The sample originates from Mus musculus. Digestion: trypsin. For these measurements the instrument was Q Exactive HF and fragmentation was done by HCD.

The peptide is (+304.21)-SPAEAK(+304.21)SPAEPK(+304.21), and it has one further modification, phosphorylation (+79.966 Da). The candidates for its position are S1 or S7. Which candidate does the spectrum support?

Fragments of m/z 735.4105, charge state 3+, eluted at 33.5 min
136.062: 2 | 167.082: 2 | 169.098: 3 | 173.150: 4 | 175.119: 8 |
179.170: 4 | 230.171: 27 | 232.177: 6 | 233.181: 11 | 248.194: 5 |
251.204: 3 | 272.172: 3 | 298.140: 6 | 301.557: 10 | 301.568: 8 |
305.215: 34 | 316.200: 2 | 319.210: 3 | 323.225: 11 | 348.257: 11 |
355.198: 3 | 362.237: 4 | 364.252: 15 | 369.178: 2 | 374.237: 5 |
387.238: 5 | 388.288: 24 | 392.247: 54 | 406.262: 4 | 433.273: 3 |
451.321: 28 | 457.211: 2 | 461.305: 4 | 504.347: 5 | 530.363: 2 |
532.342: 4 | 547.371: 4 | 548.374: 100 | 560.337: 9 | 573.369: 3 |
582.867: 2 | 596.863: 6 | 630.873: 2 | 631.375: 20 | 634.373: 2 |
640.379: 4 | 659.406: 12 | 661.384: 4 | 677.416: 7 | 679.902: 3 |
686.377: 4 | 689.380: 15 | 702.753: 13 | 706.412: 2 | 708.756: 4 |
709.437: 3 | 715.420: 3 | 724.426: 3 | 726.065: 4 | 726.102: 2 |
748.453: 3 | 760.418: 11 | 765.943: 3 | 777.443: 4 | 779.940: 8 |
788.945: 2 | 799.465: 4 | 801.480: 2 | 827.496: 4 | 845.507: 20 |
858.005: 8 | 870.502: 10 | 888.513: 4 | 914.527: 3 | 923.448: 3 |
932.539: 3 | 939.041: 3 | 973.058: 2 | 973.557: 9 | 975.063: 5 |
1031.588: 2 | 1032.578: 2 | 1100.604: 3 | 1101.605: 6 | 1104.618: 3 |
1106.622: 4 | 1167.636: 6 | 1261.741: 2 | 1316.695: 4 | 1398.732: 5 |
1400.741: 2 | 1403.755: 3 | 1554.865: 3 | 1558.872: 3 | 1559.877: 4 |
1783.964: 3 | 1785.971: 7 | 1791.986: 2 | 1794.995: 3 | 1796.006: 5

The modified site is S7, giving (+304.21)-SPAEAK(+304.21)S(+79.97)PAEPK(+304.21). Agreement with b1 at 392.247, b4 at 689.380 and b5 at 760.418 is found for S7 but not for S1.

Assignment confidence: firm
Fragment ions: y1 = 451.321, y2 = 548.374, y3 = 677.416, y4 = 748.453, y5 = 845.507, b1 = 392.247, b3 = 560.337, b4 = 689.380, b5 = 760.418, b6++ = 596.863, y2-H2O = 530.363, y3-H2O = 659.406, y5-H2O = 827.496, y6-H3PO4 = 914.527, y8-H3PO4++ = 709.437, y11-H3PO4++ = 858.005, b7-H3PO4 = 1261.741, b7-H3PO4++ = 631.375, b8-H3PO4++ = 679.902, b9-H3PO4++ = 715.420, b10-H3PO4 = 1558.872, b10-H3PO4++ = 779.940, a1 = 364.252, a2 = 461.305, a3 = 532.342, a4 = 661.384, precursor-H3PO4+++ = 702.753, int PA = 169.098, int PAE = 298.140, int PAEA = 369.178, int AK(+304.21) = 504.347, int PAEAK(+304.21) = 801.480, intact tag = 305.215, b10-H3PO4 isotope = 1559.877